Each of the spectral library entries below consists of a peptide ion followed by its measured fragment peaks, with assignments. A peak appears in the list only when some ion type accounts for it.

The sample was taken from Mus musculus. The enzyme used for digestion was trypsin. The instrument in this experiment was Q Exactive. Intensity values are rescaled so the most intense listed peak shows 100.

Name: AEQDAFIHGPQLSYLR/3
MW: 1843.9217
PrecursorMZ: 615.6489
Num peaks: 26
173.092 3 a2
251.103 5 internal-SY
315.130 2 internal-QDA
334.141 2 internal-DAF
451.268 2 y3
462.197 2 internal-QDAF
535.792 22 y9++
538.300 8 y4
592.334 5 y10++
651.385 7 y5
665.865 5 y11++
689.330 2 b13-NH3++
701.393 6 y12++
758.899 8 y13++
762.414 4 y6-NH3
779.439 3 y6
813.921 3 y14-H2O++
814.418 13 y14-NH3++
822.924 2 y14++
876.495 29 y7
916.486 7 y8-NH3
933.517 100 y8
1053.553 6 y9-NH3
1070.575 69 y9
1183.667 13 y10
1330.728 2 y11
Est. probability: 0.99

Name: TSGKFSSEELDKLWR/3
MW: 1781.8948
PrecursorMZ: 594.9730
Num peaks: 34
175.119 7 y1
186.124 7 internal-GK
361.199 15 y2
471.263 9 y7-H2O++
474.284 32 y3
480.268 8 y7++
503.265 6 b5-H2O
521.271 7 b5
561.292 11 y14+++
579.298 7 y9-H2O++
588.305 17 y9++
602.379 65 y4
608.308 4 b6
622.820 6 y10-H2O++
631.823 46 y10++
695.342 7 b7
696.357 14 y11-H2O++
700.383 9 y5-NH3
705.357 70 y11++
717.406 99 y5
769.407 16 y12++
797.918 18 y13++
824.384 12 b8
830.493 69 y6
841.435 17 y14++
935.421 9 b9-H2O
941.520 9 y7-H2O
953.436 23 b9
959.536 78 y7
1088.577 39 y8
1157.589 7 y9-H2O
1175.609 61 y9
1262.634 100 y10
1409.708 62 y11
Est. probability: 0.99

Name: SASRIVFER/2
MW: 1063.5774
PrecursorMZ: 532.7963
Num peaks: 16
120.081 8 immonium F
131.081 14 a2
159.076 9 b2
175.119 41 y1
385.182 14 b4-NH3
402.213 15 b4
434.203 10 y3-NH3
451.230 22 y3
523.790 51 precursor-H2O++
550.299 72 y4
586.365 13 a6
614.361 41 b6
663.382 100 y5
733.431 20 a7
761.430 55 b7
889.489 25 y7-NH3
Est. probability: 0.99